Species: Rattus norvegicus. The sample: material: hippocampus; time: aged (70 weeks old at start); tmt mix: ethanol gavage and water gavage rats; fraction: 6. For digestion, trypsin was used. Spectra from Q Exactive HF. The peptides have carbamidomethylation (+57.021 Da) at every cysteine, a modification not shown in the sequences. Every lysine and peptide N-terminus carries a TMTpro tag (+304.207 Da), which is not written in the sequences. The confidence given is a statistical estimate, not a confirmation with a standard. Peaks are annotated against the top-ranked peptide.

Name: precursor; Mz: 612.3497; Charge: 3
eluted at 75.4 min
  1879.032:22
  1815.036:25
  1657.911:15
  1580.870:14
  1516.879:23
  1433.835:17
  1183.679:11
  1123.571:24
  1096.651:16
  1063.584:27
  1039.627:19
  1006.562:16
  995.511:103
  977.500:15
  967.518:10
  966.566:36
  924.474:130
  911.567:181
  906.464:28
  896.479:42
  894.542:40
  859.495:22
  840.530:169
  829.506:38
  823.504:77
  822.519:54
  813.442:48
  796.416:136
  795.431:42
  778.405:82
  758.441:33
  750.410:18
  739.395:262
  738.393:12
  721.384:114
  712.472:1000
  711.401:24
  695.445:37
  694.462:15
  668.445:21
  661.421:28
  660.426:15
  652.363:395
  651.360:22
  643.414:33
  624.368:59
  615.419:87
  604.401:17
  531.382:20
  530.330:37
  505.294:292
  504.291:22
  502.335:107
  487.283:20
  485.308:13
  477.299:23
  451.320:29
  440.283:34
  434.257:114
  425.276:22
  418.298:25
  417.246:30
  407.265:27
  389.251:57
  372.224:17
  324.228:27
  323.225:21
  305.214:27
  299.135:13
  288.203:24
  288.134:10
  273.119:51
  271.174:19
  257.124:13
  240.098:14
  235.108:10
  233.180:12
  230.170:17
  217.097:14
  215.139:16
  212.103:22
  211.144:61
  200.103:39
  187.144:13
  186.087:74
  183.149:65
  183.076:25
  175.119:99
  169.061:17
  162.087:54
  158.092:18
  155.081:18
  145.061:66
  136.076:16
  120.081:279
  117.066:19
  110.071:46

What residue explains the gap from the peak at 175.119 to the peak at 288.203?
Measured gap 113.084 versus residue mass 113.084: a match to leucine or isoleucine (L/I).

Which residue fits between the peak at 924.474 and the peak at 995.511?
A difference of 71.037 is observed; it matches alanine (A), residue mass 71.037.

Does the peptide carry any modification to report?
None to report.

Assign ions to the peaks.
117.066 int. SG-28
120.081 F immonium
145.061 int. SG
158.092 y1-17
175.119 y1
183.149 int. PL-28
186.087 int. GQ
187.144 int. LT-28
200.103 int. QA
211.144 int. PL
215.139 int. LT
217.097 int. FS-18
235.108 int. FS
257.124 int. GQA
271.174 y2-17
273.119 int. SGQ
288.203 y2
305.214 tag ion
324.228 int. PLL
372.224 y3-17
389.251 y3
425.276 int. PLLT
434.257 b1
477.299 a2
485.308 y4-17
487.283 b2-18
502.335 y4
505.294 b2
615.419 y5
624.368 a3
652.363 b3
694.462 y6-18
695.445 y6-17
711.401 a4
712.472 y6
721.384 b4-18
739.395 b4
778.405 b5-18
796.416 b5
822.519 y7-18
823.504 y7-17
840.530 y7
894.542 y8-17
896.479 a6
906.464 b6-18
911.567 y8
924.474 b6
967.518 a7
977.500 b7-18
995.511 b7
1039.627 y9
1096.651 y10
1123.571 b8
1183.679 y11

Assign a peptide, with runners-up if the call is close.
EAFSGQAQPLLTLR
Certainty: secure, 99%

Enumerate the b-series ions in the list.
b1, b2, b3, b4, b5, b6, b7 and b8.

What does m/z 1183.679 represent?
The ion at m/z 1183.679 is y11, corresponding to the last 11 residues (SGQAQPLLTLR), charge 1+.